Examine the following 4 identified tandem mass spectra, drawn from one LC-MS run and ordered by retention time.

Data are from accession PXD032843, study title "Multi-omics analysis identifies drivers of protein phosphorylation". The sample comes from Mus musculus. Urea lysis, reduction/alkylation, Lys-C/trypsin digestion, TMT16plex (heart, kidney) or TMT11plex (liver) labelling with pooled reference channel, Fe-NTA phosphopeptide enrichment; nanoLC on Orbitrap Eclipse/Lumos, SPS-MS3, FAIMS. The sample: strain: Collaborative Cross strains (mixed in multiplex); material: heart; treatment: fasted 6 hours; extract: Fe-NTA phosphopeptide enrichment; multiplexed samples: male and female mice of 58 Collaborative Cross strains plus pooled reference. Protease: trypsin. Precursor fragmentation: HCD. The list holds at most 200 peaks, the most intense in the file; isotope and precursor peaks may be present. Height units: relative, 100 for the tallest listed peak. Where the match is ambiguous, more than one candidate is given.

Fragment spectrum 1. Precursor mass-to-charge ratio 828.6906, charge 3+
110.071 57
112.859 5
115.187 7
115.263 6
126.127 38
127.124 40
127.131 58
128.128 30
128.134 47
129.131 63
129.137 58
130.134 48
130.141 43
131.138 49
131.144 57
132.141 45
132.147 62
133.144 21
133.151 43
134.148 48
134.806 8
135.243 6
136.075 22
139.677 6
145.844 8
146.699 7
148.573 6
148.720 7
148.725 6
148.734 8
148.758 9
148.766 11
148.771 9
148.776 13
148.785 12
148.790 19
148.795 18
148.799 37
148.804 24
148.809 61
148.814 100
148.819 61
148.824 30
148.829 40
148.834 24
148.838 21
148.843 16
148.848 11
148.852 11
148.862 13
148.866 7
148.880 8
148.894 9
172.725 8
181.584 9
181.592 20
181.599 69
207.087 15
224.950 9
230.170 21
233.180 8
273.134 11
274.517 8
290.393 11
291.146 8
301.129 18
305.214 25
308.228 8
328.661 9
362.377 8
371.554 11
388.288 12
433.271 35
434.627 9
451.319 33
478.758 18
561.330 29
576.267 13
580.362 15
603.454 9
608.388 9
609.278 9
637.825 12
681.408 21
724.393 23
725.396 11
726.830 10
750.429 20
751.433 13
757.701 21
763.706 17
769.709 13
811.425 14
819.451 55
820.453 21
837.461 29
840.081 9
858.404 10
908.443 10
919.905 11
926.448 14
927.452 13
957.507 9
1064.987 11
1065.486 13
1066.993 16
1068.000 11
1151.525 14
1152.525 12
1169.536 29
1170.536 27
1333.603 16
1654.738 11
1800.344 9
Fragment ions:
451.319 → y1
580.362 → y2
681.408 → y3
433.271 → b1
561.330 → b2
724.393 → b3
811.425 → b4
926.448 → b5
1169.536 → b7
750.429 → y4-H3PO4
837.461 → y5-H3PO4
609.278 → y7-H3PO4++
908.443 → b5-H2O
1151.525 → b7-H2O
110.071 → imm(H)
136.075 → imm(Y)
305.214 → whole tag
126.127 → reporter ion
127.124 → reporter ion
127.131 → reporter ion
128.128 → reporter ion
128.134 → reporter ion
129.131 → reporter ion
129.137 → reporter ion
130.134 → reporter ion
130.141 → reporter ion
131.138 → reporter ion
131.144 → reporter ion
132.141 → reporter ion
132.147 → reporter ion
133.144 → reporter ion
133.151 → reporter ion
134.148 → reporter ion
725.396 → b3 isotope
751.433 → y4-H3PO4 isotope
927.452 → b5 isotope
1152.525 → b7-H2O isotope
1170.536 → b7 isotope
Suggested sequence: [TMTpro]-QQYSDQDY[Phospho]HSS[Phospho]TEK[TMTpro]
Confidence: 0.85
Other candidates: [TMTpro]-QQYSDQDY[Phospho]HS[Phospho]STEK[TMTpro] (prob. 0.10)
The doubt is over which residue is modified.

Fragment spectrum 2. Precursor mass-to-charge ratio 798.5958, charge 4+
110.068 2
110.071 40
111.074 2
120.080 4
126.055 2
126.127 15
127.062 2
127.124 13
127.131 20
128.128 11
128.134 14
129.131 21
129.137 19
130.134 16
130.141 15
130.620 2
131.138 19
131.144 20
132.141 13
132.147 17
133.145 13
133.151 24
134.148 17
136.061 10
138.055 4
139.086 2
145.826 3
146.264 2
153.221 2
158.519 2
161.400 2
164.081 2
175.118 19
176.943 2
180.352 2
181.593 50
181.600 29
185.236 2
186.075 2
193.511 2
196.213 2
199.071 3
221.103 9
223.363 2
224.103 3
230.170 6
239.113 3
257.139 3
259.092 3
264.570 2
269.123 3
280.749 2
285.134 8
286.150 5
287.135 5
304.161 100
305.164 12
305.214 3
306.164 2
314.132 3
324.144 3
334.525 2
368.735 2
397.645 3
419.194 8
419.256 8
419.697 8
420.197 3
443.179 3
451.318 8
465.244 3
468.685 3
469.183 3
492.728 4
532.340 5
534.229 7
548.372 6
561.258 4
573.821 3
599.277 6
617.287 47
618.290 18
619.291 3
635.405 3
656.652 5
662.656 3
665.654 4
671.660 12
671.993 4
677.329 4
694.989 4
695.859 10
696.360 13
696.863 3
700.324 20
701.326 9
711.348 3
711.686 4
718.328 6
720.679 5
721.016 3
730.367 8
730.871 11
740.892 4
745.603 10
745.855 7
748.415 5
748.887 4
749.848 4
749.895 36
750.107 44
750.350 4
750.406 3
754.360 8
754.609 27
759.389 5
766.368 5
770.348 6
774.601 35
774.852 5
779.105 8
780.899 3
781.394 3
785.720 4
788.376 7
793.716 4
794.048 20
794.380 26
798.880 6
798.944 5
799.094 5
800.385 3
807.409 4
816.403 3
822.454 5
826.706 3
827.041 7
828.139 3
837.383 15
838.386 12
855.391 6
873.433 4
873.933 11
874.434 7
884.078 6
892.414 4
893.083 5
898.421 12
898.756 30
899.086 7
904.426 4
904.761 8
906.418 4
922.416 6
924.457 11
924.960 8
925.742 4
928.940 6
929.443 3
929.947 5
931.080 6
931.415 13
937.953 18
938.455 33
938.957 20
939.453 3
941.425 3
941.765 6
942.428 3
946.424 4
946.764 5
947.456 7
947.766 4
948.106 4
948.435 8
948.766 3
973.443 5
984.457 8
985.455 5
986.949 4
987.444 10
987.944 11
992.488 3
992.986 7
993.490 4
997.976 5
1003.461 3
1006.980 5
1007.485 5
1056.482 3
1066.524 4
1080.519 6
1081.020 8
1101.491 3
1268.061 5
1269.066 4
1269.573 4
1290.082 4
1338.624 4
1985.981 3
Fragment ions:
175.118 → y1
304.161 → y2
617.287 → y5
419.256 → b1
532.340 → b2
748.415 → b4
573.821 → b7++
695.859 → b9++
922.416 → b13++
986.949 → b14++
286.150 → y2-H2O
287.135 → y2-NH3
599.277 → y5-H2O
700.324 → y6-H3PO4
837.383 → y7-H3PO4
984.457 → y8-H3PO4
492.728 → y8-H3PO4++
561.258 → y9-H3PO4++
730.367 → b10-H3PO4++
770.348 → b10-H2O++
780.899 → b11-H3PO4++
873.433 → b13-H3PO4++
937.953 → b14-H3PO4++
314.132 → int(PTD)
443.179 → int(PTDE)
110.071 → imm(H)
120.080 → imm(F)
305.214 → whole tag
126.127 → reporter ion
127.124 → reporter ion
127.131 → reporter ion
128.128 → reporter ion
128.134 → reporter ion
129.131 → reporter ion
129.137 → reporter ion
130.134 → reporter ion
130.141 → reporter ion
131.138 → reporter ion
131.144 → reporter ion
132.141 → reporter ion
132.147 → reporter ion
133.145 → reporter ion
133.151 → reporter ion
134.148 → reporter ion
111.074 → imm(H) isotope
305.164 → y2 isotope
306.164 → y2 2nd isotope
618.290 → y5 isotope
619.291 → y5 2nd isotope
696.360 → b9++ isotope
696.863 → b9++ 2nd isotope
701.326 → y6-H3PO4 isotope
730.871 → b10-H3PO4++ isotope
838.386 → y7-H3PO4 isotope
938.455 → b14-H3PO4++ isotope
938.957 → b14-H3PO4++ 2nd isotope
939.453 → b14-H3PO4++ 3rd isotope
985.455 → y8-H3PO4 isotope
Suggested sequence: [TMTpro]-NLSELEREDS[Phospho]TANEHFHT[Phospho]PTDER
Confidence: 0.85
Other candidates: [TMTpro]-NLSELEREDST[Phospho]ANEHFHT[Phospho]PTDER (prob. 0.10)
The doubt is over which residue is modified.

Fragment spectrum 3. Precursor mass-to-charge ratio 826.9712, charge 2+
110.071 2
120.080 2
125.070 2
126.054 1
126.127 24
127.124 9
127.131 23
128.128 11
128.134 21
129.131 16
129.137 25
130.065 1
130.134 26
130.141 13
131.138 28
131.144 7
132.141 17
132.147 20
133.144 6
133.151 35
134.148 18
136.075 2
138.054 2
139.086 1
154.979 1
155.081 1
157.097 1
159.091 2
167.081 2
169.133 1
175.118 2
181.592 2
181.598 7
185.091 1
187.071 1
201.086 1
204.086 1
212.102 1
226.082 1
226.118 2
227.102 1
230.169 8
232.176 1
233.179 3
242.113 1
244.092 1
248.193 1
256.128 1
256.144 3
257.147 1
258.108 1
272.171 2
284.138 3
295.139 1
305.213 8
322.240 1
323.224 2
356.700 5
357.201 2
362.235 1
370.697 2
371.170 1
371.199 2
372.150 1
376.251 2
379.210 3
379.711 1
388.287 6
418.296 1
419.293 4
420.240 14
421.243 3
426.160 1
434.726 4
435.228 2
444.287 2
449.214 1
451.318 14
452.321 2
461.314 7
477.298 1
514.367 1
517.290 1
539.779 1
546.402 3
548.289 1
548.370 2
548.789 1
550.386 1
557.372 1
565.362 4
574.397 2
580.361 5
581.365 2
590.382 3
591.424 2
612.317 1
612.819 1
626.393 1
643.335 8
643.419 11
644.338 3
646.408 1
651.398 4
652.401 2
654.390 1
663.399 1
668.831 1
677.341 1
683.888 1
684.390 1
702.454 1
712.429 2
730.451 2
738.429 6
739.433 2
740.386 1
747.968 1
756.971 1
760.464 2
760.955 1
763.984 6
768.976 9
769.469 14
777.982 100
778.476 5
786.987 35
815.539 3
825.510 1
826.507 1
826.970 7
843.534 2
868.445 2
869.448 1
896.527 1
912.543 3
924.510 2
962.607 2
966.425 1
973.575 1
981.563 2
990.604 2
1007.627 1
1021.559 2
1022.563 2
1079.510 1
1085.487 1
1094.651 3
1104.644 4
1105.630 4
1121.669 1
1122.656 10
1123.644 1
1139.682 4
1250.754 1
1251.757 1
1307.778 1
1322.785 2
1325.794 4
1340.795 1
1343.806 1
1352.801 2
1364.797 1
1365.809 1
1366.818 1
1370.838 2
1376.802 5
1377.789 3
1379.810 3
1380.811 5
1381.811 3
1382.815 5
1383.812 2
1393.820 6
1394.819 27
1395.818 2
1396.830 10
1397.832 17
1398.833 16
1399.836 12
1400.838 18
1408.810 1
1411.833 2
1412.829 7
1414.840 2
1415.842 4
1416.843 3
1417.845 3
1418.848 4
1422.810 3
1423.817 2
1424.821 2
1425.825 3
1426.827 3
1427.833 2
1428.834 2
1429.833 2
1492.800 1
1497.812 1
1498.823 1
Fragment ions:
451.318 → y1
565.362 → y2
712.429 → y3
912.543 → y5
461.314 → b1
574.397 → b2
981.563 → y6-H3PO4
1094.651 → y7-H3PO4
557.372 → b2-NH3
643.419 → b3-H3PO4
730.451 → b4-H3PO4
843.534 → b5-H3PO4
990.604 → b6-H3PO4
1104.644 → b7-H3PO4
546.402 → a2
777.982 → parent-H3PO4++
826.970 → parent++
120.080 → imm(F)
305.213 → whole tag
126.127 → reporter ion
127.124 → reporter ion
127.131 → reporter ion
128.128 → reporter ion
128.134 → reporter ion
129.131 → reporter ion
129.137 → reporter ion
130.134 → reporter ion
130.141 → reporter ion
131.138 → reporter ion
131.144 → reporter ion
132.141 → reporter ion
132.147 → reporter ion
133.144 → reporter ion
133.151 → reporter ion
134.148 → reporter ion
452.321 → y1 isotope
778.476 → parent-H3PO4++ isotope
Suggested sequence: [TMTpro]-RLS[Phospho]SLFNK[TMTpro]
Confidence: 0.95
Other candidates: none in contention

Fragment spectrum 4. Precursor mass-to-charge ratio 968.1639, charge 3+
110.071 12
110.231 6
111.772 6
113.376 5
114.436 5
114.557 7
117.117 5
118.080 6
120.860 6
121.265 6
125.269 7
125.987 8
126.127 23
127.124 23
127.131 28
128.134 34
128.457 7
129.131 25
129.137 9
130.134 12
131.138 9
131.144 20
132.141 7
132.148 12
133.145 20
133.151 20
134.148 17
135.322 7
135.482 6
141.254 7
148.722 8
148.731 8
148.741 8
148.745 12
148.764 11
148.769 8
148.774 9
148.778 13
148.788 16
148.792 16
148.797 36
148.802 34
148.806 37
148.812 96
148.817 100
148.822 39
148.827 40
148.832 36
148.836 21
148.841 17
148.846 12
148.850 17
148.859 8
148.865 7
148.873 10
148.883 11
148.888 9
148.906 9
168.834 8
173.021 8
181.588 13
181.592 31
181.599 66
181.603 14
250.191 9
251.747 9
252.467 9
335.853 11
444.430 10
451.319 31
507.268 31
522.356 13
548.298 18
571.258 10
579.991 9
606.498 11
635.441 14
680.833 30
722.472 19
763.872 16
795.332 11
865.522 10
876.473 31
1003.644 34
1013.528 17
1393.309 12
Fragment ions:
451.319 → y1
522.356 → y2
635.441 → y3
722.472 → y4
1003.644 → y7
548.298 → b3
876.473 → b6
1013.528 → b7
507.268 → b7++
680.833 → b10-H3PO4++
110.071 → imm(H)
126.127 → reporter ion
127.124 → reporter ion
127.131 → reporter ion
128.134 → reporter ion
129.131 → reporter ion
129.137 → reporter ion
130.134 → reporter ion
131.138 → reporter ion
131.144 → reporter ion
132.141 → reporter ion
132.148 → reporter ion
133.145 → reporter ion
133.151 → reporter ion
134.148 → reporter ion
Suggested sequence: [TMTpro]-GADLSQHMFS[Phospho]PSWAPALSLAK[TMTpro]
Confidence: 0.90
Other candidates: none in contention